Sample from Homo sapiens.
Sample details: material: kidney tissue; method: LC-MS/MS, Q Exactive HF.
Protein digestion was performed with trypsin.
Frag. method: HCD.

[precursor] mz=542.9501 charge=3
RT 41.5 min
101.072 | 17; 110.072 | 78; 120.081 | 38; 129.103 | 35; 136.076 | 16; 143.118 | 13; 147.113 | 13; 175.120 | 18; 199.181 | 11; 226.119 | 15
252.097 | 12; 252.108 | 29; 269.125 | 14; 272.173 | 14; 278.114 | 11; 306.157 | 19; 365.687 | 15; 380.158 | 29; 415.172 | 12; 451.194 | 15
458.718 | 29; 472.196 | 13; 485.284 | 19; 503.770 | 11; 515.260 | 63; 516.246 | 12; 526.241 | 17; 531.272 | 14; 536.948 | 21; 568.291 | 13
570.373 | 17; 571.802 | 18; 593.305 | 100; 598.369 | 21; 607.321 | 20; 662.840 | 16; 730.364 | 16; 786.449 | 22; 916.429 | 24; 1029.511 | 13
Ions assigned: 175.120 (y1 +R), 593.305 (y5), 730.364 (y6 +H), 365.687 (y6^2+), 916.429 (y8 +GE), 458.718 (y8^2+), 1029.511 (y9 +L), 515.260 (y9^2+), 571.802 (y10^2+ +I), 607.321 (y11^2+ +A), 662.840 (y12-17^2+), 269.125 (b2-17), 536.948 (p-18^3+), 451.194 (internal EHPS), 101.072 (Q immonium), 110.072 (H immonium), 120.081 (F immonium)
Best candidate: Q[Deamidated]RQAILGEHPSSFR
Probability correct: 75%
Close rivals: QRQ[Deamidated]AILGEHPSSFR (15%)
Organism: Homo sapiens